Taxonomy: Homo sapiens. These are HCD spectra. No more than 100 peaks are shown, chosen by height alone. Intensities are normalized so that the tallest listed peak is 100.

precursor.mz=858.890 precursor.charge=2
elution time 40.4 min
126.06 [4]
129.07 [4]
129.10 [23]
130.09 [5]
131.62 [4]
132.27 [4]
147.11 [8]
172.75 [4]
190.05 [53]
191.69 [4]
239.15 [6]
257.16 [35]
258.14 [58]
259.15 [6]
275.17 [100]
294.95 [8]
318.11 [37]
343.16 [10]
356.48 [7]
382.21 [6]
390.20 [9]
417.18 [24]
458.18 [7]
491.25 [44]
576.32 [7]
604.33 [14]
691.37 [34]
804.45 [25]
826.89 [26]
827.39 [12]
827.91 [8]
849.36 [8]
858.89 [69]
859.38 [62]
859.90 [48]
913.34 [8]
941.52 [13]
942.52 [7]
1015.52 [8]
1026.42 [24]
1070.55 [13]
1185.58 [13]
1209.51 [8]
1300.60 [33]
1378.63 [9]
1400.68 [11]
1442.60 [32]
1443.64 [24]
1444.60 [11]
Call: (ac)-M(ox)QVDDEHLSLTDQK
Match probability: 0.99
Chemical formula: C70H113N19O29S
Monoisotopic mass: 1715.7672 Da
Cleavages seen: 13 of 13
Source protein: Cingulin-like protein 1 (CGNL1, Q0VF96)
Order taken from the database: none
Peak assignments: 147.11 y1; 275.17 y2; 390.20 y3; 491.25 y4; 604.33 y5; 691.37 y6; 804.45 y7; 941.52 y8; 1070.55 y9; 1185.58 y10; 1300.60 y11; 190.05 b1; 318.11 b2; 417.18 b3; 913.34 b7; 1026.42 b8; 1442.60 b12; 129.10 y1-18; 130.09 y1-17; 257.16 y2-18; 258.14 y2-17; 1209.51 b10-17; 826.89 parent-64(2+); 858.89 parent(2+); 343.16 internal-QVD; 259.15 y2-17 M+1; 827.39 parent-64(2+) M+1; 942.52 y8 M+1